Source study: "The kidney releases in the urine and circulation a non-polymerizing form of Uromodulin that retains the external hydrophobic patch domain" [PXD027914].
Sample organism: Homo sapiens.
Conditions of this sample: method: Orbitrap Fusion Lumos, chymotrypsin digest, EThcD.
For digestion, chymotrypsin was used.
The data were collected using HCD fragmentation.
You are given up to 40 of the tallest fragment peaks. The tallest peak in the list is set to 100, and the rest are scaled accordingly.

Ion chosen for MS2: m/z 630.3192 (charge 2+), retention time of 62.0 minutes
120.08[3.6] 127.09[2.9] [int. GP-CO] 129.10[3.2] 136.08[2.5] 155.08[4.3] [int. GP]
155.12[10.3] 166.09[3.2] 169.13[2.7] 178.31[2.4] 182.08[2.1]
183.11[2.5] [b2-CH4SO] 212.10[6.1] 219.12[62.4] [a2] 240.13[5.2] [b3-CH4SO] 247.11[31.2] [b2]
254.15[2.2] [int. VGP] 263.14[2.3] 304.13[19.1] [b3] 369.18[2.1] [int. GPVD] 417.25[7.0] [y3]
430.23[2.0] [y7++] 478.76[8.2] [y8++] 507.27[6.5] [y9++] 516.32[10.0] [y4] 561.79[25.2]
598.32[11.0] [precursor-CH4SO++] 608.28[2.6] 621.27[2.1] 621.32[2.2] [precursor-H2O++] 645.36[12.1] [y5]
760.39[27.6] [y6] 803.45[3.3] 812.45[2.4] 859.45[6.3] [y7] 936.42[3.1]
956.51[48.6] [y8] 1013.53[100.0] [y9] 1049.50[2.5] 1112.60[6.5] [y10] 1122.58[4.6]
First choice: M(ox)VGPVDEVREL
Probability correct: 0.99
Next best: -
Modified residues: oxidation on M1; Calculated monoisotopic mass: 1258.6227 Da; Mass error: +0.9 ppm; Share of listed intensity explained: 82%; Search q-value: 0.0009; Taxon: Homo sapiens